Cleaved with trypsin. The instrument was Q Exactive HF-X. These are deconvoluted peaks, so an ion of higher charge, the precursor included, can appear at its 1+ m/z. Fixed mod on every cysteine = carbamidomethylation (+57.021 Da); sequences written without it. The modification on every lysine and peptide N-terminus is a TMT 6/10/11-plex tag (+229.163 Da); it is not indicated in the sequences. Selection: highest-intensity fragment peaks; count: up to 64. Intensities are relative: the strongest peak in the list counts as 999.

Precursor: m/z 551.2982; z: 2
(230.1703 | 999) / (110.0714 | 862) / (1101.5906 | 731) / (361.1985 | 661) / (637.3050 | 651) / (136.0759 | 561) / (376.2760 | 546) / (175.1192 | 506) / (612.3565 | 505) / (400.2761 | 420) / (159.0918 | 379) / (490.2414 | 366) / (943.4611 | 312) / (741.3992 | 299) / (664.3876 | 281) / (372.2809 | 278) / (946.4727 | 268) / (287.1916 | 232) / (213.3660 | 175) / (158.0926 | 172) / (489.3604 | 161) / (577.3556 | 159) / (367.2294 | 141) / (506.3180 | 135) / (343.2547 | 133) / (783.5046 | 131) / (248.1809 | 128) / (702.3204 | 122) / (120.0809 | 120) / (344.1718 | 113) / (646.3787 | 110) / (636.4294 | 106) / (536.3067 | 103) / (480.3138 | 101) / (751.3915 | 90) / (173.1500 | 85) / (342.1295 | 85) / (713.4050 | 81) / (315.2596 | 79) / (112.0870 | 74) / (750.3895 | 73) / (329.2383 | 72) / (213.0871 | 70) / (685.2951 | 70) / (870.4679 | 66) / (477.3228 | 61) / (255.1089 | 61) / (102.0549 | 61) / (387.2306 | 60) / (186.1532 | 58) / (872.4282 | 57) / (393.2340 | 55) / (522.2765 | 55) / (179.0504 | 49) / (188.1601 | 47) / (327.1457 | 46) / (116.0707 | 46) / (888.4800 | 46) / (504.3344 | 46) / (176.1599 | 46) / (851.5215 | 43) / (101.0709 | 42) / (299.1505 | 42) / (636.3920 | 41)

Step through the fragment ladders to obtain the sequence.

The precursor's neutral mass is 1100.582 Da, given m/z 551.2982 and charge 2+.

y ladder, read from the C-terminal end, beginning with water plus a proton (19.018):
y1 175.1192: +156.1014 = R
y2 361.1985: +186.0793 = W
y3 490.2414: +129.0429 = E
y5 702.3204: +212.0790 = a gap consistent with D + P
Beyond the last y ion, up to the whole peptide (MH+): 399.27 = a gap consistent with A + V, or G + L/I, after taking off the terminal +229.16

With a proton (1.007) as the starting point, the b ladder from the N-terminus reads:
b1 287.1916: +286.1843 = G with the terminal +229.16
b2 400.2761: +113.0845 = L/I
b4 612.3565: +212.0804 = a gap consistent with D + P
b5 741.3992: +129.0427 = E
From the last b ion to the whole peptide (MH+, less water): 342.18 = a gap consistent with R + W

So far the sequence reads GL{212.0804}EWR, with masses in place of the unread parts. Any L could be I.

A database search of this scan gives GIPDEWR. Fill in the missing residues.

The gap of 212.0804 is PD, calculated 212.080.
The peptide's calculated mass is 1100.582 Da.

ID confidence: 95%
Peak identities:
102.0549	immonium E
112.0870	immonium R-NH3
158.0926	y_1-NH3
159.0918	immonium W
175.1192	y_1
230.1703	cleaved tag
287.1916	b_1
342.1295	internal PDE
344.1718	y_2-NH3
361.1985	y_2
372.2809	a_2
400.2761	b_2
490.2414	y_3
612.3565	b_4
685.2951	y_5-NH3
702.3204	y_5
713.4050	a_5
741.3992	b_5
1101.5906	p